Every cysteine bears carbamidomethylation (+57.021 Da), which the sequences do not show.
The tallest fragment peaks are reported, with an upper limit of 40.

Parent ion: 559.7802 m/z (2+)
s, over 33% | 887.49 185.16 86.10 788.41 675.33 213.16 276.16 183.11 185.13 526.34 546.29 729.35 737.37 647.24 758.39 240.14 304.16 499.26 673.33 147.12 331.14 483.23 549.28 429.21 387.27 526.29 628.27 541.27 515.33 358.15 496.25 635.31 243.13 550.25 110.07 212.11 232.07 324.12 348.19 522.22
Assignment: ACVLELEER
Reliability: confident, 99%
Mods: only the fixed ones | Calculated mass: 1117.5438 Da | Observed mass: 1117.546 Da | Residues whose order the peaks leave open: A1-C2, L6-E7, E8-R9
Interpreted peaks:
86.10 → Imm-L/I
232.07 → b(2)
304.16 → y(2)
331.14 → b(3)
546.29 → y(4)
675.33 → y(5)
788.41 → y(6)
887.49 → y(7)

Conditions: Origin (species): Homo sapiens. Sample conditions: strain: 201B7 induced pluripotent stem cell line (passage 32); material: cell lysate tryptic digest. Protease used: trypsin. Note that the instrument was TripleTOF 5600.